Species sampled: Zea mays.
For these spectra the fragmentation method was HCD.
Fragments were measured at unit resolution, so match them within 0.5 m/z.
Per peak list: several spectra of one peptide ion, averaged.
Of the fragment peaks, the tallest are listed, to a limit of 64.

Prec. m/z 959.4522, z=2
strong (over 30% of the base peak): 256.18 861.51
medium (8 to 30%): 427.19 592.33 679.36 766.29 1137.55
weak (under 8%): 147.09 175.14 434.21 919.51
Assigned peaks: {"147.09": "y1 +K", "592.33": "y5", "679.36": "y6 +S", "766.29": "y7 +S", "1137.55": "y11", "256.18": "b3 +AIA", "434.21": "b5-H2O"}
Likeliest peptide: AIAVPEEANLGSSSGNNC(+57.02)K
P(correct): 90%
Modified residues: carbamidomethylation on C18
Molecular formula: C77H128N24O31S
Explained intensity: 65%